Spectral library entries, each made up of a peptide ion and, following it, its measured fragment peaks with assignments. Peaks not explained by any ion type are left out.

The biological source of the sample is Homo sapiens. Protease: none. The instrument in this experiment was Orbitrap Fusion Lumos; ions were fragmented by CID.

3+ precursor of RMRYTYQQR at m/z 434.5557
mz 136.0753 intensity 286 imm Y
mz 175.1187 intensity 705 y1
mz 222.6281 intensity 272 b3 2+
mz 303.1769 intensity 287 y2
mz 414.2054 intensity 530 y3-NH3
mz 500.2437 intensity 546 b7 2+
mz 555.7616 intensity 365 b8-NH3 2+
mz 564.2718 intensity 769 b8 2+
mz 573.2779 intensity 1000 y8 2+
mz 590.2866 intensity 392 b4-NH3
mz 594.2985 intensity 709 y4
mz 691.3332 intensity 271 b5-NH3
mz 695.3472 intensity 221 y5
mz 858.4114 intensity 131 y6
Assignment confidence: secure

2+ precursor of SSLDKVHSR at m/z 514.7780
mz 262.1490 intensity 104 y2
mz 399.2079 intensity 777 y3
mz 403.1817 intensity 215 b4
mz 427.7440 intensity 415 y7 2+
mz 471.2607 intensity 187 y8 2+
mz 498.2774 intensity 1000 y4
mz 626.3712 intensity 734 y5
mz 630.3436 intensity 168 b6
mz 741.3997 intensity 203 y6
Assignment confidence: secure

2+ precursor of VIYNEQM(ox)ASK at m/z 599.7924
mz 185.1646 intensity 115 a2
mz 213.1601 intensity 92 b2
mz 234.1439 intensity 69 y2
mz 305.1806 intensity 51 y3
mz 376.2216 intensity 29 b3
mz 452.2159 intensity 77 y4
mz 484.7081 intensity 42 y8-H2O 2+
mz 485.2041 intensity 65 y8-NH3 2+
mz 493.7153 intensity 753 y8 2+
mz 541.7411 intensity 21 y9-NH3 2+
mz 550.2570 intensity 58 y9 2+
mz 562.2700 intensity 18 y5-H2O
mz 567.7940 intensity 73 parent-CH4SO 2+
mz 580.2769 intensity 129 y5
mz 619.3075 intensity 25 b5
mz 709.3174 intensity 151 y6
mz 747.3660 intensity 27 b6
mz 823.3610 intensity 329 y7
mz 877.3784 intensity 25 b7-NH3
mz 894.3994 intensity 50 b7
mz 922.4259 intensity 16 y8-CH4SO
mz 948.4100 intensity 28 b8-NH3
mz 965.4344 intensity 24 b8
mz 969.3950 intensity 83 y8-NH3
mz 986.4246 intensity 1000 y8
mz 1035.4478 intensity 67 b9-NH3
mz 1052.4728 intensity 89 b9
mz 1099.5059 intensity 21 y9
Assignment confidence: secure

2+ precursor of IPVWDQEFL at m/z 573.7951
mz 279.1695 intensity 167 y2
mz 611.3242 intensity 48 b5
mz 739.3707 intensity 95 b6
mz 868.4185 intensity 707 b7
mz 1015.4868 intensity 1000 b8
Assignment confidence: secure

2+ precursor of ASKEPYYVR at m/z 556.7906
mz 175.1185 intensity 17 y1
mz 269.1596 intensity 14 b3-H2O
mz 287.1705 intensity 80 b3
mz 398.2019 intensity 150 b4-H2O
mz 416.2130 intensity 340 b4
mz 437.2511 intensity 18 y3
mz 477.7545 intensity 222 y7 2+
mz 521.2708 intensity 64 y8 2+
mz 600.3132 intensity 29 y4
mz 697.3657 intensity 1000 y5
mz 808.3977 intensity 43 y6-H2O
mz 826.4078 intensity 351 y6
mz 938.4578 intensity 14 b8
Assignment confidence: secure

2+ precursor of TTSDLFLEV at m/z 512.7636
mz 229.1181 intensity 121 y2-H2O
mz 247.1280 intensity 98 y2
mz 360.2115 intensity 779 y3
mz 518.2464 intensity 138 b5
mz 647.3040 intensity 237 b6-H2O
mz 665.3126 intensity 1000 b6
mz 760.3805 intensity 94 b7-H2O
mz 778.3972 intensity 243 b7
mz 907.4383 intensity 495 b8
Assignment confidence: secure